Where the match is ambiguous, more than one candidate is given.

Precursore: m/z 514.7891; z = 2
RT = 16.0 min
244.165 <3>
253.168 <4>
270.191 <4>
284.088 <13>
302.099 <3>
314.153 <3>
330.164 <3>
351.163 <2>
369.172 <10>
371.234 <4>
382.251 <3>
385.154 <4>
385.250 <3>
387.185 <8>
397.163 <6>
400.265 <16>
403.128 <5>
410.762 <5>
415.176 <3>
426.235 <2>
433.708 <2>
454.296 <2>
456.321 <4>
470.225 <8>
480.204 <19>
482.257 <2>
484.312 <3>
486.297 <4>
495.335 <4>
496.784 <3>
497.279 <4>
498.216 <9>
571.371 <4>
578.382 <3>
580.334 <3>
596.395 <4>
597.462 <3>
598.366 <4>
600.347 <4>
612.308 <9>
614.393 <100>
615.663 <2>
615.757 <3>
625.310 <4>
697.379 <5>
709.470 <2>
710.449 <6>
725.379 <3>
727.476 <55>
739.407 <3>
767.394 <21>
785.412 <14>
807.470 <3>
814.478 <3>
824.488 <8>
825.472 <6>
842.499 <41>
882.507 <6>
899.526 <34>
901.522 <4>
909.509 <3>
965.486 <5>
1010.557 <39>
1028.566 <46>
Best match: EGDLTIRPK [near certain]
Modified residues: none
Formula: C44H77N13O15
Matched intensity: 67%
Backbone bonds with an ion: 6 of 8
Peptide ends: one end was not made by the enzyme
Order not shown by the fragments: T5-I6, P8-K9
Assigned peaks: 244.165: y2, 270.191: int IR, 284.088: b3-H2O, 302.099: b3, 330.164: int DLT, 382.251: y3-H2O, 387.185: a4, 397.163: b4-H2O, 400.265: y3, 415.176: b4, 495.335: y4-H2O, 498.216: b5-H2O, 596.395: y5-H2O, 614.393: y5, 709.470: y6-H2O, 710.449: y6-NH3, 727.476: y6, 767.394: b7-H2O, 785.412: b7, 824.488: y7-H2O, 825.472: y7-NH3, 842.499: y7, 882.507: y8-NH3, 899.526: y8, 1028.566: p

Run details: The protein sample was treated with trypsin for digestion. MS/MS acquired on timsTOF Pro.